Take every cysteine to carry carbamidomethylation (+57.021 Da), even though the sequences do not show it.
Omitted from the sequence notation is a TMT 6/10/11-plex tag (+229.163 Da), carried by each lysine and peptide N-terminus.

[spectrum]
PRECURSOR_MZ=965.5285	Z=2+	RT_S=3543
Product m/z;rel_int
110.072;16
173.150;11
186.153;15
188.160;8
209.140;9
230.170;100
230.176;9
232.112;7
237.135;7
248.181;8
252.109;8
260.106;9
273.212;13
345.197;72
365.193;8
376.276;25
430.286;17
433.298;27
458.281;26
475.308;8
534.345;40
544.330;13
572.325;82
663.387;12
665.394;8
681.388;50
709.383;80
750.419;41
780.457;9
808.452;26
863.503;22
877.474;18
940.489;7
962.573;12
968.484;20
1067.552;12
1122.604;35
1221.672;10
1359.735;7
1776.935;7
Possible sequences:
  DLNHVCVISETGK (firm, 99%)
Modified residues: only the fixed ones
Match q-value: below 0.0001
Source protein: Hypoxanthine-guanine phosphoribosyltransferase (HPRT1, P00492)
Precursor neutral mass: 1929.042 Da
Residues the ladder does not order: none
Peak assignments:
immonium H: 110.072
internal HV-CO: 209.140
tag ion: 230.170
internal VC-CO: 232.112
internal HV: 237.135
internal NH: 252.109
internal VC: 260.106
b1: 345.197
internal LNH: 365.193
y1: 376.276
a2: 430.286
y2: 433.298
b2: 458.281
y3: 534.345
a3: 544.330
b3: 572.325
y4: 663.387
a4: 681.388
b4: 709.383
y5: 750.419
a5: 780.457
b5: 808.452
y6: 863.503
a6: 940.489
y7: 962.573
b6: 968.484
b7: 1067.552
y8: 1122.604
y9: 1221.672

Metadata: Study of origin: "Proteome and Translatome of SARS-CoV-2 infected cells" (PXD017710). Sample organism: Homo sapiens. Experimental condition: run type: fraction series; material: cells; fraction: 4. Protease for the digest: trypsin. The instrument was Q Exactive HF, and the fragmentation method was HCD.